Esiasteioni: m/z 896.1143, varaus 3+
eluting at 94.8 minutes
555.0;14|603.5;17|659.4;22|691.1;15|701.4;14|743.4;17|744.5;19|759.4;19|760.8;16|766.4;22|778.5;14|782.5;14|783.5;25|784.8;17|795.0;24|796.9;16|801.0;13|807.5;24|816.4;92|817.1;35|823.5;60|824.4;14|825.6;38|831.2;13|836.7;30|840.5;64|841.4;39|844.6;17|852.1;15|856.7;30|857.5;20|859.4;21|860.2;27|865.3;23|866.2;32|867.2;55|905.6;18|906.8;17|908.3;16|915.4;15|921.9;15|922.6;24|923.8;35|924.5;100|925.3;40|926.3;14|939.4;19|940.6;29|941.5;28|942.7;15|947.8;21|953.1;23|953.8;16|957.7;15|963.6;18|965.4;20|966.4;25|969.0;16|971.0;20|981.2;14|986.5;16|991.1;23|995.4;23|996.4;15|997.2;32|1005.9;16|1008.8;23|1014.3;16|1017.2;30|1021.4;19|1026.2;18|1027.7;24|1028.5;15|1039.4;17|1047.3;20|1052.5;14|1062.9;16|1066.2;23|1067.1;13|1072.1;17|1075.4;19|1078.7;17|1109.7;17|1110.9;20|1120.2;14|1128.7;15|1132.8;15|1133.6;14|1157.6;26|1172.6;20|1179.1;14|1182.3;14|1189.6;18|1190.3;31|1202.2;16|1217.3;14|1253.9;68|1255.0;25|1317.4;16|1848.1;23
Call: DAVFVASSKPSDLTTEVVGPDFNKY [fairly high, 90%]
Modifications: none | Chemical formula: C121H184N28O41 | Explained intensity: 13% | Backbone bonds with an ion: 5 of 24 | Protein match: Probable deoxyhypusine synthase (SPBC1271.04c, O94337) | Residues: 8-32 | Precursor neutral mass: 2685.321 Da
Fragment assignments: 659.4 [b13(2+)]; 759.4 [b8-18]; 783.5 [y6]; 840.5 [y7]; 841.4 [y7 isotope]; 905.6 [b9]; 924.5 [b18(2+)]; 939.4 [y8]

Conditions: The analysed material came from Schizosaccharomyces pombe OY26. Sample details: strain: oy26; material: whole cell lysate; extract: in-gel digest with AspN. The enzyme used for digestion was Asp-N. Fragment spectra were generated by CID and measured on LTQ Orbitrap Elite. Low-resolution MS/MS; allow 0.5 m/z on fragment masses.